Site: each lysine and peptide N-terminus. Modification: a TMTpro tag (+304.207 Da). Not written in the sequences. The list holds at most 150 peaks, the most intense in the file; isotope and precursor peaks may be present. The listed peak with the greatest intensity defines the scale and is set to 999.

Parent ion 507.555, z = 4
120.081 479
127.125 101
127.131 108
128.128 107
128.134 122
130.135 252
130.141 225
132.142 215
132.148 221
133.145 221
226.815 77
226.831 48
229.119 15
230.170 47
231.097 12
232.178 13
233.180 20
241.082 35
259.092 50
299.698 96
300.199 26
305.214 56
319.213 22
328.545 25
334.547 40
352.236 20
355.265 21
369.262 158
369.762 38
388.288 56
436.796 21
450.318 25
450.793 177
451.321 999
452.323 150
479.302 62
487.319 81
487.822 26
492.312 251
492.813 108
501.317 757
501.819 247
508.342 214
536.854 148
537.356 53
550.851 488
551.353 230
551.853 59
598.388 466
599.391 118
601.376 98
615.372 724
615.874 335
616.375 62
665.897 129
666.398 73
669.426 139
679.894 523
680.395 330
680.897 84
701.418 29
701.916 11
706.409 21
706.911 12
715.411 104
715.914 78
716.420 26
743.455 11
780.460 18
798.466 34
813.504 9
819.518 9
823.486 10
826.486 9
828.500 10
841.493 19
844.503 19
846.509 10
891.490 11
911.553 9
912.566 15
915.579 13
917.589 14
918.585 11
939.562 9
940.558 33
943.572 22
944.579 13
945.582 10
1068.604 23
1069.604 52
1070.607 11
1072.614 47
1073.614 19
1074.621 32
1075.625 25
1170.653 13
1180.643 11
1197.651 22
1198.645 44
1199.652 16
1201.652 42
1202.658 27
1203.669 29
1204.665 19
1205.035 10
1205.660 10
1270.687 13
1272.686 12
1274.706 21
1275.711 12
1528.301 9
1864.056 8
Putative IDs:
1. KYTVEEAFK | high, 99%
Elemental formula: C76[13C]21H154N14[15N]6O25
Explained intensity: 81%
Protein: Large ribosomal subunit protein uL1 (rplA, Q6MJ04)
Species: Bdellovibrio bacteriovorus
Observed mass: 2026.191 Da
Peaks accounted for: 451.321 is y1; 501.317 is b3++; 615.372 is b5++; 679.894 is b6++; 550.851 is b4++; 120.081 is imm. F; 598.388 is y2; 615.874 is b5++ isotope; 680.395 is b6++ isotope; 130.135 is reporter ion; 492.312 is b3-H2O++; 501.819 is b3++ isotope; 551.353 is b4++ isotope; 130.141 is reporter ion; 133.145 is reporter ion; 132.148 is reporter ion; 132.142 is reporter ion; 450.793 is b2++; 369.262 is b1++; 452.323 is y1 isotope; 669.426 is y3; 128.134 is reporter ion; 599.391 is y2 isotope; 127.131 is reporter ion; 492.813 is b3-H2O++ isotope; 128.128 is reporter ion; 715.411 is b7++; 127.125 is reporter ion; 299.698 is y2++; 680.897 is b6++ 2nd isotope; 715.914 is b7++ isotope; 616.375 is b5++ 2nd isotope; 551.853 is b4++ 2nd isotope; 305.214 is cleaved tag; 259.092 is int(EE); 369.762 is b1++ isotope; 241.082 is int(EE-H2O); 798.466 is y4; 300.199 is y2++ isotope; 716.420 is b7++ 2nd isotope; 706.409 is b7-H2O++; 780.460 is y4-H2O; 229.119 is int(VE); 1272.686 is y8-H2O; 231.097 is int(EE-CO); 706.911 is b7-H2O++ isotope

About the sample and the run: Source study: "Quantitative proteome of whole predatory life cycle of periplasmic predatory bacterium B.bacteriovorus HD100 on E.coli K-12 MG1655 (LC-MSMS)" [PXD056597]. Organism: Bdellovibrio bacteriovorus HD100. Digest: trypsin. The experiment used Orbitrap Fusion Lumos as its mass spectrometer.